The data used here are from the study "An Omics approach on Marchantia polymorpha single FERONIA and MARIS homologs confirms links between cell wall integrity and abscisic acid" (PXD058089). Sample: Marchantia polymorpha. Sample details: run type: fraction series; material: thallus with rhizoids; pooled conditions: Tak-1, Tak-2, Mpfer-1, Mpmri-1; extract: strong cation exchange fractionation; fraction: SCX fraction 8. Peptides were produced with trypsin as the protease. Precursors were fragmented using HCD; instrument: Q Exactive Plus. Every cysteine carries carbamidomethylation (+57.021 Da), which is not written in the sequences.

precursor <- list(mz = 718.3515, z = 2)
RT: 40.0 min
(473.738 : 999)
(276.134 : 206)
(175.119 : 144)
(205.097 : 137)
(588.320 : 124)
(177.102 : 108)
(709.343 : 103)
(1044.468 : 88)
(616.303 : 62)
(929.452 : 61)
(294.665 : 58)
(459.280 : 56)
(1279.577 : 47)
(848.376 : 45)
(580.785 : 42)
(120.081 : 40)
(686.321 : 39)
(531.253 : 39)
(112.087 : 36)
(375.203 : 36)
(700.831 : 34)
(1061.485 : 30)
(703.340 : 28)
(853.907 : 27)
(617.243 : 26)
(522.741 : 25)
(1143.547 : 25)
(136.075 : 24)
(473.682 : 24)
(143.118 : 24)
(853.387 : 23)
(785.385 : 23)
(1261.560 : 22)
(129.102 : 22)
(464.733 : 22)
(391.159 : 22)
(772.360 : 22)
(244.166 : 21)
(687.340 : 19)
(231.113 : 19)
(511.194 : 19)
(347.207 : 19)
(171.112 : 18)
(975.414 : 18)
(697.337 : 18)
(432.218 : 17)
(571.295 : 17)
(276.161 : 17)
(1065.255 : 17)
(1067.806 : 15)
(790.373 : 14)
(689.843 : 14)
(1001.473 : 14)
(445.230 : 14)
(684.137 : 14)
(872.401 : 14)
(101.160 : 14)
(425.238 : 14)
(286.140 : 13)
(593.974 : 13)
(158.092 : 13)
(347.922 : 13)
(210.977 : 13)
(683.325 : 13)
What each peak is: 175.119 = y(1), 459.280 = y(3), 588.320 = y(4), 703.340 = y(5), 445.230 = y(7)++, 473.738 = y(8)++, 1061.485 = y(9), 531.253 = y(9)++, 580.785 = y(10)++, 616.303 = y(11)++, 689.843 = y(12)++, 205.097 = b(2), 276.134 = b(3), 375.203 = b(4), 848.376 = b(9), 158.092 = y(1)-NH3, 571.295 = y(4)-NH3, 686.321 = y(5)-NH3, 785.385 = y(6)-NH3, 929.452 = y(8)-NH3, 464.733 = y(8)-H2O++, 1044.468 = y(9)-NH3, 522.741 = y(9)-NH3++, 1143.547 = y(10)-NH3, 177.102 = a(2), 347.207 = a(4), 709.343 = prec-H2O++, 143.118 = internal-AV-CO, 171.112 = internal-AV, 286.140 = internal-AVD, 112.087 = R-NH3 immonium, 120.081 = F immonium
Match: GFAVDGSVDEQRR - 0.99
Molecular formula: C59H94N20O22; Monoisotopic mass: 1434.6852 Da; Error: +2.3 ppm; Intensity explained: 80%; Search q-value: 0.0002; Neutral mass: 1434.688 Da; Residues the ladder does not order: S7-V8, Q11-R12